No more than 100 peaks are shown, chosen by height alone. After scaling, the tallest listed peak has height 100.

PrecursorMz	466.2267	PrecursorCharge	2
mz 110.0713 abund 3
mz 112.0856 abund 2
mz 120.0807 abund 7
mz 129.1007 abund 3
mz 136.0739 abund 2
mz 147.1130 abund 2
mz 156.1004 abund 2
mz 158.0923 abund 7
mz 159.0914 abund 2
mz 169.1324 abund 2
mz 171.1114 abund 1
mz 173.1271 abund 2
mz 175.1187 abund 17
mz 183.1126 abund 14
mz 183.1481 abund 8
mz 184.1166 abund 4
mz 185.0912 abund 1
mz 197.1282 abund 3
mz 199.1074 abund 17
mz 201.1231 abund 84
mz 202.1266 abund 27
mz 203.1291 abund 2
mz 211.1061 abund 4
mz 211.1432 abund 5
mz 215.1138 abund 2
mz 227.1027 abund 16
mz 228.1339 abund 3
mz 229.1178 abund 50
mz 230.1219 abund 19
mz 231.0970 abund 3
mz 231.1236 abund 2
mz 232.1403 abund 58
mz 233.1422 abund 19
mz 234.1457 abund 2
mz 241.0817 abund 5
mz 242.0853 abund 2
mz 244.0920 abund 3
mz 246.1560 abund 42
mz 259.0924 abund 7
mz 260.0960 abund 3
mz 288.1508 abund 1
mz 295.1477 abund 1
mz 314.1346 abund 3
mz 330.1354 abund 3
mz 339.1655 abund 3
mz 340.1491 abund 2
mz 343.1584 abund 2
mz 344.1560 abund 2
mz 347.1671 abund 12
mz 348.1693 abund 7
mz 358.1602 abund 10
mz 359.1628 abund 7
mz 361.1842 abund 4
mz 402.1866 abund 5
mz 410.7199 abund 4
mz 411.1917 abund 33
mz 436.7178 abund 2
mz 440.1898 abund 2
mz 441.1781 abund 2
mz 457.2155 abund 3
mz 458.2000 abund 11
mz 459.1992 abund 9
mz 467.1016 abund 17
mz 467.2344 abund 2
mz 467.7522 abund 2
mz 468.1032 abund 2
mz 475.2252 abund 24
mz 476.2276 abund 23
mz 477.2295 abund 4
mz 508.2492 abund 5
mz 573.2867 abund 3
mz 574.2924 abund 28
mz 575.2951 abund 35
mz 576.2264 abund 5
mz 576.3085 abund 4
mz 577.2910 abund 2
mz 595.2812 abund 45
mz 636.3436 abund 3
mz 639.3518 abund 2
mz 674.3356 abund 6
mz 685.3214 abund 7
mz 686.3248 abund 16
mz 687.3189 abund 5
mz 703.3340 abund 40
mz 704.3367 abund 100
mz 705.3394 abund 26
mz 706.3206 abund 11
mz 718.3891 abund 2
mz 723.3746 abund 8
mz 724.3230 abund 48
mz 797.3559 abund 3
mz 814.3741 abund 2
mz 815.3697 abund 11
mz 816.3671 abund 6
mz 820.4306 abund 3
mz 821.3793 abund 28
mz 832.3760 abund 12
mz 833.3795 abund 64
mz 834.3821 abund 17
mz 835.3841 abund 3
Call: VEEVQDGR - high, 99%
Chemical formula: C37H62N12O16
Share of listed intensity explained: 37%
Bonds covered: 7 of 7
Order not shown by the fragments: none
Peak labels: 112.0856: Imm-R-NH3 | 158.0923: y1-NH3 | 175.1187: y1 | 201.1231: a2 | 202.1266: a2 M+1 | 203.1291: a2 M+2 | 211.1061: b2-H2O | 215.1138: y2-NH3 | 229.1178: b2 | 230.1219: b2 M+1 | 231.1236: b2 M+2 | 232.1403: y2 | 233.1422: y2 M+1 | 234.1457: y2 M+2 | 340.1491: b3-H2O | 343.1584: int. VQD | 347.1671: y3 | 358.1602: b3 | 457.2155: y4-H2O | 458.2000: y4-NH3 | 475.2252: y4 | 574.2924: y5 | 685.3214: y6-H2O | 703.3340: y6 | 814.3741: y7-H2O | 832.3760: y7

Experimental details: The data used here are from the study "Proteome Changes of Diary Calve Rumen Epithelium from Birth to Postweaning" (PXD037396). Derived from Bos taurus. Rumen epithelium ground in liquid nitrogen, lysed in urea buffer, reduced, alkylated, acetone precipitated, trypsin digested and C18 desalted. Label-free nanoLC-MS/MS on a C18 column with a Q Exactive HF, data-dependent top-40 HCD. Experimental condition: strain: Holstein; material: rumen epithelium. Proteins were cut into peptides with trypsin. Measured on Q Exactive HF (HCD).